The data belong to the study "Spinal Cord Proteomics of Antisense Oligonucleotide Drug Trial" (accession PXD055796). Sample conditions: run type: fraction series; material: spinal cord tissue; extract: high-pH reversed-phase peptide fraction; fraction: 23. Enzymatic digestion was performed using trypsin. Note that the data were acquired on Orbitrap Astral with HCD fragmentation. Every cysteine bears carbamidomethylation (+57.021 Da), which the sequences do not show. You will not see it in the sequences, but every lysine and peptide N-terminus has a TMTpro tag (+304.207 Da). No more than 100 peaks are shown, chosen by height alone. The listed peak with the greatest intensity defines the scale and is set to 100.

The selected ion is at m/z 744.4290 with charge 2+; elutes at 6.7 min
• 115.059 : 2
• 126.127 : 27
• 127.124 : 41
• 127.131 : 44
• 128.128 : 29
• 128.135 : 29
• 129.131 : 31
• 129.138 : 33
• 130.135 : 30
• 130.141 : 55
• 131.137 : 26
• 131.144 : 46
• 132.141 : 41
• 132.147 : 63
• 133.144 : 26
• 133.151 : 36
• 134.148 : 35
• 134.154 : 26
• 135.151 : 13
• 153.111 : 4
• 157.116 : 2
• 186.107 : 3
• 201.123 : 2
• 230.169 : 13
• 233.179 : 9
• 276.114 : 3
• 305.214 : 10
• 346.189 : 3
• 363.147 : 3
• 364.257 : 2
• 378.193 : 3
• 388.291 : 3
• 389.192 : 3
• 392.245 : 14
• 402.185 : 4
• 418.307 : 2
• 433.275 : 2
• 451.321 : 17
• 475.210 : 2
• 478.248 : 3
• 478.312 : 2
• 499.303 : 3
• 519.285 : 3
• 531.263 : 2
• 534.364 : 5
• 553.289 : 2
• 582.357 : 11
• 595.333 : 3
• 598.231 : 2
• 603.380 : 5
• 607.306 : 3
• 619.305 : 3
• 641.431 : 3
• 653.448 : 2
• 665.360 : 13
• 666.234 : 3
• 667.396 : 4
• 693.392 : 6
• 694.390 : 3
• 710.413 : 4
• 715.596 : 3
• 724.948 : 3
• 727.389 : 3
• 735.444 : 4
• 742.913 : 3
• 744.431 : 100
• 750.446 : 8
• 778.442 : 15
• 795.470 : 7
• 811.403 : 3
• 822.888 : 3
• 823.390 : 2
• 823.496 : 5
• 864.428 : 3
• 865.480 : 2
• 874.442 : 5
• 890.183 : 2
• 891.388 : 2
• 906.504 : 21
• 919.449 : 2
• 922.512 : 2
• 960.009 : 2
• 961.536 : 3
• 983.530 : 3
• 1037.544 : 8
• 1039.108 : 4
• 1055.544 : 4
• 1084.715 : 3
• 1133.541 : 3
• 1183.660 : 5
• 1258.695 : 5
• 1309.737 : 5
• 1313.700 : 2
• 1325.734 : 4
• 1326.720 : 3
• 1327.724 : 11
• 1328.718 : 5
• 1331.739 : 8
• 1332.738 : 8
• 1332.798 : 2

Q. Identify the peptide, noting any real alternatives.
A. SLCIQMK
Reliability: 0.99

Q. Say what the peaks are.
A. 744.43 precursor 2+, 132.15 reporter, 130.14 reporter, 131.14 reporter, 127.13 reporter, 132.14 reporter, 127.12 reporter, 133.15 reporter, 134.15 reporter, 129.14 reporter, 129.13 reporter, 130.14 reporter, 128.14 reporter, 128.13 reporter, 126.13 reporter, 131.14 reporter, 133.14 reporter, 134.15 reporter, 906.50 b(5), 451.32 y(1), 778.44 b(4), 392.25 b(1), 665.36 b(3), 135.15 reporter, 582.36 y(2), 305.21 whole tag, 1037.54 b(6), 750.45 a(4), 693.39 y(3)-NH3, 823.50 y(4), 710.41 y(3), 983.53 y(5), 694.39 y(3)-NH3 isotope, 364.26 a(1)